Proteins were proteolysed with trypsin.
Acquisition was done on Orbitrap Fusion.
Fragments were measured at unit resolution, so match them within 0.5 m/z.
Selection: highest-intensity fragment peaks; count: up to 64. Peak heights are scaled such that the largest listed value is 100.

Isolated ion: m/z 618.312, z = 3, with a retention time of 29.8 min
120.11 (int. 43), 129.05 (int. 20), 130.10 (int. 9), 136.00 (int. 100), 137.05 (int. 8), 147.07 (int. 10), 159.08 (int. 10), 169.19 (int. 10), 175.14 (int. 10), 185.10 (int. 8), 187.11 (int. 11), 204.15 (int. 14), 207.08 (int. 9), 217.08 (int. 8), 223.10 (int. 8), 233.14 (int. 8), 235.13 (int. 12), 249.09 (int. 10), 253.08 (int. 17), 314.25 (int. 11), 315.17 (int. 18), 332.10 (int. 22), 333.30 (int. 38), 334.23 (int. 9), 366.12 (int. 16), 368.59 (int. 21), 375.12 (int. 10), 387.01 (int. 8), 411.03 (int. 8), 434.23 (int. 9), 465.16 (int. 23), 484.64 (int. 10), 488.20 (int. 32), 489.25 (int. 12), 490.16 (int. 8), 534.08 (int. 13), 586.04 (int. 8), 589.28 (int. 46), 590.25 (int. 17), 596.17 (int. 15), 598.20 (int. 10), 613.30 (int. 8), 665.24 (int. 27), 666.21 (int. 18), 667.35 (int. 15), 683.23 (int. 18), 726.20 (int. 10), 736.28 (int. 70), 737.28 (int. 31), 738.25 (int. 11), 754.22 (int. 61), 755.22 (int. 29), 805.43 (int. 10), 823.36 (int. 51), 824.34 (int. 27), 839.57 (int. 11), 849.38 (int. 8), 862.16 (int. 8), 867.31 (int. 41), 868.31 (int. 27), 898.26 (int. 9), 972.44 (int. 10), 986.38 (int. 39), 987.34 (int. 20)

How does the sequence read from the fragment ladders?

The precursor appears at m/z 618.312 with charge 3+; its neutral mass is 1851.914 Da.

y series read C-terminus first; origin at water plus a proton (19.018):
y1 147.07: +128.05 = K/Q
y2 204.15: +57.08 = G
y3 332.10: +127.95 = K/Q
y ion 488.20: +156.10 = a gap, perhaps R, or G + V
y ion 589.28: +101.08 = T
y ion 736.28: +147.00 = F
y ion 823.36: +87.08 = S
y ion 986.38: +163.02 = Y
Mass difference, last y ion to MH+: 866.54 = residues not identified by this step

The b series is read from the N-terminus and starts from a proton (1.007):
b2 253.08: +252.07 = a gap, perhaps D + H
b3 366.12: +113.04 = L/I
b4 465.16: +99.04 = V
b5 596.17: +131.01 = M
b7 754.22: +158.05 = a gap, perhaps A + S, or G + T
b8 867.31: +113.09 = L/I

That gives [252.07 Da]LVM[158.05 Da]LYSFT[156.10 Da](K/Q)G(K/Q); these steps do not settle the rest. Any L could be I.

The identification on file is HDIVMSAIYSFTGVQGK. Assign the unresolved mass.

252.07 = HD (calculated 252.086)
158.05 = SA (calculated 158.069)
156.10 = GV (calculated 156.090)
Calculated mass 1851.919 Da; observed 1851.914 Da.

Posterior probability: 99%
Labelled peaks: 147.07 = y1, 204.15 = y2, 332.10 = y3, 488.20 = y5, 589.28 = y6, 736.28 = y7, 823.36 = y8, 986.38 = y9, 586.04 = y11++, 253.08 = b2, 366.12 = b3, 465.16 = b4, 233.14 = b4++, 596.17 = b5, 754.22 = b7, 867.31 = b8, 434.23 = b8++, 129.05 = y1-H2O, 665.24 = b6-H2O, 368.59 = y7++ or b7-H2O++, 683.23 = b6 or b12++, 120.11 = imm F, 136.00 = imm Y, 489.25 = y5 13C, 590.25 = y6 13C, 737.28 = y7 13C, 755.22 = b7 13C, 824.34 = y8 13C, 868.31 = b8 13C, 987.34 = y9 13C